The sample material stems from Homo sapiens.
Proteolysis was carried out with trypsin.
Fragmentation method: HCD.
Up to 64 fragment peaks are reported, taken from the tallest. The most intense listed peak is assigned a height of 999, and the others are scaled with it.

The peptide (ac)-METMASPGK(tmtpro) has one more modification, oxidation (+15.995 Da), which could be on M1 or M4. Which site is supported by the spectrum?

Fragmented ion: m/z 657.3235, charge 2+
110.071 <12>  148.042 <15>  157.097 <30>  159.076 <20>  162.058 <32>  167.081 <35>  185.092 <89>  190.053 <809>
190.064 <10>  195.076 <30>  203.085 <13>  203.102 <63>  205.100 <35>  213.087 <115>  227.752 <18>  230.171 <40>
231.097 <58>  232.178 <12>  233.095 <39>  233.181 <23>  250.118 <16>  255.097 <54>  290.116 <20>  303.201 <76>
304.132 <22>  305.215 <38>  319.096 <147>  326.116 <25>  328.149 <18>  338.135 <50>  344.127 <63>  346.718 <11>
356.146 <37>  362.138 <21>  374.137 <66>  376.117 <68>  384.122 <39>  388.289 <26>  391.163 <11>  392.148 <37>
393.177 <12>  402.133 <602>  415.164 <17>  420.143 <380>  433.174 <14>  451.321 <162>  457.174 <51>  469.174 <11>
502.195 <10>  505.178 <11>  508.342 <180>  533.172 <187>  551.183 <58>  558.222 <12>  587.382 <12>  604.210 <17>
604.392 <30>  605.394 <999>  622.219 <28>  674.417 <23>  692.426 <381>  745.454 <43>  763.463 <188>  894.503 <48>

Localization to M1 is in line with b1 at 190.053, b2 at 319.096 and b3 at 420.143; localization to M4 is not. Position of the modification: M1. Written out: (ac)-M(ox)ETMASPGK(tmtpro).

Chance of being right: 99%
Marked peaks:
internal SP-CO: 157.10
internal AS: 159.08
a1: 162.06
internal SP-H2O: 167.08
internal SP: 185.09
b1: 190.05
internal MA: 203.09
internal ET-CO: 203.10
internal TM-CO: 205.10
internal ET-H2O: 213.09
internal ET: 231.10
internal TM: 233.10
b2-CH4SO: 255.10
internal MAS: 290.12
internal TMA: 304.13
whole tag: 305.22
b2: 319.10
internal ETM-H2O: 344.13
y4(2+): 346.72
b3-CH4SO: 356.15
internal ETM: 362.14
internal TMAS: 391.16
a3: 392.15
b3-H2O: 402.13
b3: 420.14
internal ETMA: 433.17
y1: 451.32
y2: 508.34
b4-H2O: 533.17
b4: 551.18
b5-CH4SO: 558.22
y3-H2O: 587.38
b5-H2O: 604.21
y3: 605.39
b5: 622.22
y4-H2O: 674.42
y4: 692.43
y5-H2O: 745.45
y5: 763.46
y6: 894.50